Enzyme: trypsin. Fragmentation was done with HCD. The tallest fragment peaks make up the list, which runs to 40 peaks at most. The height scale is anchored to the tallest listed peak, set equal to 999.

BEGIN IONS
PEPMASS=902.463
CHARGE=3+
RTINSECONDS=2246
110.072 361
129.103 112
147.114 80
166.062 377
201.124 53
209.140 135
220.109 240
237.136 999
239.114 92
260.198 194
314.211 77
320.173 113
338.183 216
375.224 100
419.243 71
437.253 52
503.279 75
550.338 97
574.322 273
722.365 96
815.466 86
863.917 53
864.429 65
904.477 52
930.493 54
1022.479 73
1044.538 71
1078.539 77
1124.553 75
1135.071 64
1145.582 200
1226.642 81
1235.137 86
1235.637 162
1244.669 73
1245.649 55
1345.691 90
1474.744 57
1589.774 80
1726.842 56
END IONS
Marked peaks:
imm. H: 110.072
y1-H2O: 129.103
y1: 147.114
int(TV): 201.124
a2: 209.140
b2: 237.136
int(HT): 239.114
y2: 260.198
int(TVL): 314.211
b3-H2O: 320.173
b3: 338.183
y3: 375.224
b4-H2O: 419.243
b4: 437.253
y4: 503.279
b5: 550.338
y5: 574.322
b13-H2O^2+: 722.365
y7: 815.466
y15^2+: 863.917
y8: 930.493
y9: 1044.538
y19^2+: 1078.539
y20^2+: 1135.071
y10: 1145.582
y11-H2O: 1226.642
y22^2+: 1235.137
y22^2+ iso1: 1235.637
y12: 1345.691
y13: 1474.744
y14: 1589.774
y15: 1726.842
Candidate: VHTVLISTQHDETVTNDQIAQDLK 99%
Chemical formula: C115H189N33O42
Explained intensity: 81%
Cleavages seen: 17 of 23
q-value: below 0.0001
Order taken from the database: V1-H2, I6-Q9, T13-V14, Q18-I19